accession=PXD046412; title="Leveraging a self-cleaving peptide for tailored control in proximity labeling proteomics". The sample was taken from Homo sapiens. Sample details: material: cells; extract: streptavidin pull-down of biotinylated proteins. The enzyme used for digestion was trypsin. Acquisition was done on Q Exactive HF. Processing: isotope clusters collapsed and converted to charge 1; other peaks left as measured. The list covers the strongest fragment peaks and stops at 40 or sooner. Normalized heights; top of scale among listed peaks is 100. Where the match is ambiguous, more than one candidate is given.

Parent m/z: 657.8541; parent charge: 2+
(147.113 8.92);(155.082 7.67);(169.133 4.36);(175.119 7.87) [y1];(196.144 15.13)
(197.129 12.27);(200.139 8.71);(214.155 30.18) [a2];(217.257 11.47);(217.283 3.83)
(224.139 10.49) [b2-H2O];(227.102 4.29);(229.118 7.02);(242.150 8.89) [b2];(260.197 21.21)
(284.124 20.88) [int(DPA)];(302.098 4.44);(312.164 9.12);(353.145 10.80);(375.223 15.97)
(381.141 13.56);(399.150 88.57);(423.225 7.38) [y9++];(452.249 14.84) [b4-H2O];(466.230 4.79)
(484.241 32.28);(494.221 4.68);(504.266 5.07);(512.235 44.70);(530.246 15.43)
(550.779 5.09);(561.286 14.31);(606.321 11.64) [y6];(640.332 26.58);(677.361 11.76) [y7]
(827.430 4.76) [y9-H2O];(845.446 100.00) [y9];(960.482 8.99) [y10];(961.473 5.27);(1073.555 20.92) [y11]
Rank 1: QILDPAASVTGSR
How sure: 99%
Elemental formula: C55H95N17O20
Precursor mass error: -0.2 ppm
Intensity explained: 39%
Bonds covered: 6 of 12
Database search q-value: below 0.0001
Protein match: Proliferation marker protein Ki-67 (MKI67, P46013)
Protein's organism: Homo sapiens
Residues whose order the peaks leave open: Q1-I2, P5-A6, S8-S12